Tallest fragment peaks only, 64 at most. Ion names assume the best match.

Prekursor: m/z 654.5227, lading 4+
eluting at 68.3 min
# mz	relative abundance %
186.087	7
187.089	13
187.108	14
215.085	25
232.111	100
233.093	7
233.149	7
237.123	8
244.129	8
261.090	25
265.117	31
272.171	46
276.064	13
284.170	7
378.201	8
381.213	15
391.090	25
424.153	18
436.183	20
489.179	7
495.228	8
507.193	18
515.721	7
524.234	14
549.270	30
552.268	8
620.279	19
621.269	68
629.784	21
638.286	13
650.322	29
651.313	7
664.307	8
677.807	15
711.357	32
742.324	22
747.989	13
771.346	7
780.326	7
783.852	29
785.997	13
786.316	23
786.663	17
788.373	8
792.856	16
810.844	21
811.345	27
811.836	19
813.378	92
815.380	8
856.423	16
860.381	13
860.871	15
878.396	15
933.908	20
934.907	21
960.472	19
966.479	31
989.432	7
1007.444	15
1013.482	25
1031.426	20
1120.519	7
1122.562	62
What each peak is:
* 284.17 = y(2) +HK
* 711.36 = y(6)
* 1031.43 = y(8) +C[Carbamidomethyl]C[Carbamidomethyl]
* 742.32 = y(12)^2
* 810.84 = y(13)^2 +H
* 860.38 = y(14)^2 +V
* 933.91 = y(15)^2 +F
* 786.00 = y(19)^3
* 232.11 = a(2)
* 811.35 = y(13)^2 iso1
Proposed sequence: C[Carbamidomethyl]VDC[Carbamidomethyl]DVFVHDSLHC[Carbamidomethyl]C[Carbamidomethyl]PGC[Carbamidomethyl]IHK
Confidence: fairly confident, 90%
Also possible: none
Chemical formula: C107H163N33O34S5
Calculated mass: 2614.0644 Da
Error: -1.0 ppm
Share of listed intensity explained: 21%

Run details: Organism(s): Homo sapiens. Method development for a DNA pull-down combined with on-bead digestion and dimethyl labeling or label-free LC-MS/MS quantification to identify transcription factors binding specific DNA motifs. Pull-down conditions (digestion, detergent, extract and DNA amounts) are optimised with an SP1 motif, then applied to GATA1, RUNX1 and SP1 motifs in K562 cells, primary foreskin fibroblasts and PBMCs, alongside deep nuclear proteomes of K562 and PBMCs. Sample conditions: strain: K562; treatment: none (nuclear proteome); extract: nuclear extract, FASP digest; method: label-free, SAX fractionation; fraction: SAX pH 5. The peptide ions were fragmented by HCD.